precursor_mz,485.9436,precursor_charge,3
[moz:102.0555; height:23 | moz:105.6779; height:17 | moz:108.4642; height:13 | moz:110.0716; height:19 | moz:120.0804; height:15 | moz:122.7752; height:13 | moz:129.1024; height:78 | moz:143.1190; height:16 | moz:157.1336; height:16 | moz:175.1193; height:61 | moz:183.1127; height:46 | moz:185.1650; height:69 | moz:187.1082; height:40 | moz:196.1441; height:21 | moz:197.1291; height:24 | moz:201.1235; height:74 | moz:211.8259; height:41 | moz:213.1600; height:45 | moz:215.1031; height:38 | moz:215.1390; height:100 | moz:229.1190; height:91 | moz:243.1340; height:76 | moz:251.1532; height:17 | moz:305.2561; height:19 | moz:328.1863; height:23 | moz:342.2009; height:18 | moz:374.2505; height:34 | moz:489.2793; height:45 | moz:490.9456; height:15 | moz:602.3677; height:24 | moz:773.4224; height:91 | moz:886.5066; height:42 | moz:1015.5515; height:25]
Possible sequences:
1. LDVLELGNLDAKR	0.99
PTMs: none; Theoretical neutral mass: 1454.8093 Da; Mass error: -0.2 ppm; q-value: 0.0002; Protein's organism: Cupriavidus necator; Residues the ladder does not order: L1-D2, G7-N8, A11-K12
Matched peaks: 175.1193 y1; 374.2505 y3; 489.2793 y4; 602.3677 y5; 773.4224 y7; 886.5066 y8; 1015.5515 y9; 229.1190 b2; 328.1863 b3; 201.1235 a2; 342.2009 int. VLE; 102.0555 immonium E

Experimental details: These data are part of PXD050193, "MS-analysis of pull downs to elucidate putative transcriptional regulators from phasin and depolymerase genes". Sampled organism(s): Cupriavidus necator H16. Sample conditions: strain: Re2058/pCB113 (derived from H16); material: promoter pull-down eluate from crude protein extract; medium: mineral salts medium with canola oil and urea; treatment: promoter DNA pull-down. Digestion enzyme: trypsin. Instrument = Q Exactive HF. Charge deconvolution was applied to those fragments whose charge was readable.